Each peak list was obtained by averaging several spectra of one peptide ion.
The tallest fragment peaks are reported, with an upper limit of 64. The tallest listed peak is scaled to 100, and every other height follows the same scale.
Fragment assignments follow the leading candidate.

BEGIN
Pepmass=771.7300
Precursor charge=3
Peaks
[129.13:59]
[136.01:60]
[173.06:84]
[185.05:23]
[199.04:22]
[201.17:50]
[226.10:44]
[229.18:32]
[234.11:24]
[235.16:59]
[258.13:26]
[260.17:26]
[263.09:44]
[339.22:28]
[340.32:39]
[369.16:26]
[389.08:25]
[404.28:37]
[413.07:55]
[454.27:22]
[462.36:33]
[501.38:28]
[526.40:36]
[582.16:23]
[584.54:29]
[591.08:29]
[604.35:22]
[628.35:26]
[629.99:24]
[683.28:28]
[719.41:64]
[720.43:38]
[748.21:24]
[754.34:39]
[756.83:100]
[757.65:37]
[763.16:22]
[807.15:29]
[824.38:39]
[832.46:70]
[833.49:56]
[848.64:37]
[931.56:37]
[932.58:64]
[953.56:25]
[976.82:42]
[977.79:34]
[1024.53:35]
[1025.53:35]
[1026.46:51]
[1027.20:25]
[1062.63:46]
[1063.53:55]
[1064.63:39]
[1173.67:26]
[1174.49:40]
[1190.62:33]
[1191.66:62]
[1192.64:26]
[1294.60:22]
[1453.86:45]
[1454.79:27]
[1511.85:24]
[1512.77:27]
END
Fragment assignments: y(1)-H2O (129.13) | a(2) (173.06) | b(2) (201.17) | y(2) (234.11) | y(4) (462.36) | y(6) (719.41) | y(6) isotope (720.43) | y(7) (832.46) | y(8) (931.56) | b(9) (953.56) | b(10) (1024.53) | y(9) (1062.63) | y(10)-NH3 (1173.67) | y(10) (1190.62)
Suggested sequence: VTPQINEGNAVQMVIEQEVSK [99%]
Mods: none | Molecular formula: C98H165N27O35S | Share of listed intensity explained: 26% | Bonds covered: 10 of 20

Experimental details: Derived from Escherichia coli. Ions fragmented via HCD. Fragment masses are of low resolution, good to about 0.5 m/z.